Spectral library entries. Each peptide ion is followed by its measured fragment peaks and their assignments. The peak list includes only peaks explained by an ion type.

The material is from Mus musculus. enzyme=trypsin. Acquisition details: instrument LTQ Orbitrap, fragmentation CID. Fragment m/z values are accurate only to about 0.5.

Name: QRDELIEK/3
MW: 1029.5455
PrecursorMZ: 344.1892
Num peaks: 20
195.09 67 y3++
251.69 59 y4++
258.12 152 y2-H2O
265.08 44 b4++
276.10 237 y2
321.63 162 b5++
338.40 236 p-H2O+++
389.23 999 y3
390.18 164 y3 isotope
433.82 98 b7-H2O++
502.34 130 y4
512.22 266 b4-NH3
513.17 62 b4-NH3 isotope
529.24 209 b4
530.43 56 b4 isotope
624.31 37 b5-H2O
625.34 107 b5-NH3
626.52 52 b5-NH3 isotope
642.35 85 b5
643.49 33 b5 isotope
Confidence: 98%